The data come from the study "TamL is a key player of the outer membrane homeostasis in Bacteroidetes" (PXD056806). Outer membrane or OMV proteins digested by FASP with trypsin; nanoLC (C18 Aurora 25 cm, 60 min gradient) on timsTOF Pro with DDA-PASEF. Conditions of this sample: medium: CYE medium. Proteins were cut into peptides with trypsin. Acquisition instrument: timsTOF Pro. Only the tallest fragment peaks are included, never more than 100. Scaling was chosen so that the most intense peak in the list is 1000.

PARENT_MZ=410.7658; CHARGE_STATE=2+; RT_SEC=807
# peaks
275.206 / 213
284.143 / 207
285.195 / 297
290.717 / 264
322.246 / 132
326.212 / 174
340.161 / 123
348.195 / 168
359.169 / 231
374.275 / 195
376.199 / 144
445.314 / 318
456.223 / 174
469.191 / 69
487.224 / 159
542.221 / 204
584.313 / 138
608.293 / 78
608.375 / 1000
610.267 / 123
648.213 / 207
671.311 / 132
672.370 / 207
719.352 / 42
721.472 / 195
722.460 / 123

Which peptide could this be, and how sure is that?
VLYAVKK (fairly high, 90%)

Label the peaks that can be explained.
m/z 275.206: y2
m/z 374.275: y3
m/z 445.314: y4
m/z 608.375: y5
m/z 721.472: y6

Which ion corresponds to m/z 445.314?
For m/z 445.314, the assignment is y4: the last 4 residues (AVKK), charge 1+.

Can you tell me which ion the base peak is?
Assignment for m/z 608.375: y5, i.e. the last 5 residues (YAVKK), charge 1+.

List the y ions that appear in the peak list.
y2, y3, y4, y5 and y6.